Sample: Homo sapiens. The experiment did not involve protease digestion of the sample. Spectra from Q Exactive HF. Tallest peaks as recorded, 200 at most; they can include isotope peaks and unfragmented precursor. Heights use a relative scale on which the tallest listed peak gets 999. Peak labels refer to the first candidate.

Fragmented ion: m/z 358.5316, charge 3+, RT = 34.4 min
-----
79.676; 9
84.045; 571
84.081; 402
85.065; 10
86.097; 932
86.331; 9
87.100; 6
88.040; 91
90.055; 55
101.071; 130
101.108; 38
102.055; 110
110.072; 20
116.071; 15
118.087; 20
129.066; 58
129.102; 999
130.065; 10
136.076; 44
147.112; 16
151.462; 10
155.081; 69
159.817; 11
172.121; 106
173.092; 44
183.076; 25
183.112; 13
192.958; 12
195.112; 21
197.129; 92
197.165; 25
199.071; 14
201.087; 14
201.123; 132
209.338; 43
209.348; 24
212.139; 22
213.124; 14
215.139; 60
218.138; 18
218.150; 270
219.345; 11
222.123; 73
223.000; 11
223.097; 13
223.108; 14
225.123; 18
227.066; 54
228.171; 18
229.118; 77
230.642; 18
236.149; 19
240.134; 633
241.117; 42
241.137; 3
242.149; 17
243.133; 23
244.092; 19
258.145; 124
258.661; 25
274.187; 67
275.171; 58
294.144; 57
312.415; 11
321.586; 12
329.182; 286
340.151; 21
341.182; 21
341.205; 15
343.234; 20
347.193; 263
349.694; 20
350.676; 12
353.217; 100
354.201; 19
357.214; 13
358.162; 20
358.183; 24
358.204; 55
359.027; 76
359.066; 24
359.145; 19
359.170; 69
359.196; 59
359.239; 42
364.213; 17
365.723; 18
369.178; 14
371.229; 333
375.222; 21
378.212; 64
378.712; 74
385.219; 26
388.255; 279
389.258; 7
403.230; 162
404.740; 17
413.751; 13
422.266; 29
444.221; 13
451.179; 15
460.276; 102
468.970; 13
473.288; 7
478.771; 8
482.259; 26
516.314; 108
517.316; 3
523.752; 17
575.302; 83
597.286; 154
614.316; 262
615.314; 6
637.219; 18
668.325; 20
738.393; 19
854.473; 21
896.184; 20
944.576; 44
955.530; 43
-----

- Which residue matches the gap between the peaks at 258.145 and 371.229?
  A gap of 113.084 fits leucine or isoleucine (L/I), residue mass 113.084.

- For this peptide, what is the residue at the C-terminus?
  A (alanine).

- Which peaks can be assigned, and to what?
  imm(E-H2O): 84.045
imm(K-NH3): 84.081
imm(L/I): 86.097
imm(L/I) isotope: 87.100
imm(D): 88.040
y1+: 90.055
imm(Q): 101.071
a1+: 101.108
imm(E): 102.055
y2-NH3+: 201.123
int EI-CO: 215.139
y2+: 218.150
int EI-H2O: 225.123
int DL: 229.118
y4++: 230.642
b2-H2O+: 240.134
b2-NH3+: 241.117
b2-H2O+ isotope: 241.137
int IQ: 242.149
int EI: 243.133
int QD: 244.092
b2+: 258.145
y3-H2O+: 329.182
int DLE-H2O: 340.151
a3+: 343.234
y3+: 347.193
b3-H2O+: 353.217
b3-NH3+: 354.201
int DLE: 358.162
b3+: 371.229
y4+: 460.276
b4-NH3+: 482.259
y5+: 575.302
b5-NH3+: 597.286
b5+: 614.316
b5+ isotope: 615.314

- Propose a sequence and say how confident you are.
    KEIQDLEKA [99%]